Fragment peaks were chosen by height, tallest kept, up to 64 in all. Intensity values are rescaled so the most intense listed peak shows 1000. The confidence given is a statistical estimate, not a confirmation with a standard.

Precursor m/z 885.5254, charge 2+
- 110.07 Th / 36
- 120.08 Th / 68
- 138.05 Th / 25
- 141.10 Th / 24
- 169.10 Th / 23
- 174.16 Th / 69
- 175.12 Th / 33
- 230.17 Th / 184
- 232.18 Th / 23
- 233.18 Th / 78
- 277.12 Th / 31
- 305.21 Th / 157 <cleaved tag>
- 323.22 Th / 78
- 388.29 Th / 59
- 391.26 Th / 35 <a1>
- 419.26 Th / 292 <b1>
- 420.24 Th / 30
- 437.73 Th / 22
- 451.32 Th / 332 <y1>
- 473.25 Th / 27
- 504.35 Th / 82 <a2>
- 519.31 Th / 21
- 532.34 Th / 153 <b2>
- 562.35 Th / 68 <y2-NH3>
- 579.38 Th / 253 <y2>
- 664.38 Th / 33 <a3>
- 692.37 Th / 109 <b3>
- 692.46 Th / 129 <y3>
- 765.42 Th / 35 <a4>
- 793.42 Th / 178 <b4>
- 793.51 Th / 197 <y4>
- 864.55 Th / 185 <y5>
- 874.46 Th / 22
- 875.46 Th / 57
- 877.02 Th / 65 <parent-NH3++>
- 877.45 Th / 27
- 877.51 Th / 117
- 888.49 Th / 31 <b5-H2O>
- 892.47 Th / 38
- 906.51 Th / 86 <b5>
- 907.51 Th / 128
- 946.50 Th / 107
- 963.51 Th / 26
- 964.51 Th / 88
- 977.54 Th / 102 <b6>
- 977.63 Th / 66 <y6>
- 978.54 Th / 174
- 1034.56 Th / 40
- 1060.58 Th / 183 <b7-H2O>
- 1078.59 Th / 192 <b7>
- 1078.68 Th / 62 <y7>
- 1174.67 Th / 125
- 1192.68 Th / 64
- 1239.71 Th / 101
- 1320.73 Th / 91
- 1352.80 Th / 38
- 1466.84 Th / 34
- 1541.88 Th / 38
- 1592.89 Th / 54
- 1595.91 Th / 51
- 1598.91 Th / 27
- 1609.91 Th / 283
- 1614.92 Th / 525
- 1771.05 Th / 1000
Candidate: [+304.2071]-NIC[+57.0215]TLATIQK[+304.2071] (99%)
Mods: a TMTpro tag on the N-terminus, carbamidomethylation on C3 and a TMTpro tag on K10; Calculated mass: 1769.0366 Da; Error: -0.2 ppm; Bond coverage: 9 of 9; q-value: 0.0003; Organism: Python bivittatus; Observed mass: 1769.036 Da; Stretches of unproven order: none

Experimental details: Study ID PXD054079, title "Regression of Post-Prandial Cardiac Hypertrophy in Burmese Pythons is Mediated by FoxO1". The sample under study is from Python bivittatus. The sample: material: heart ventricle tissue; mixed: pooled feeding timepoints (TMT multiplex). Enzyme used for proteolysis: trypsin. Measurements were performed with Q Exactive HF-X as the instrument. Processing: isotope clusters collapsed and converted to charge 1; other peaks left as measured.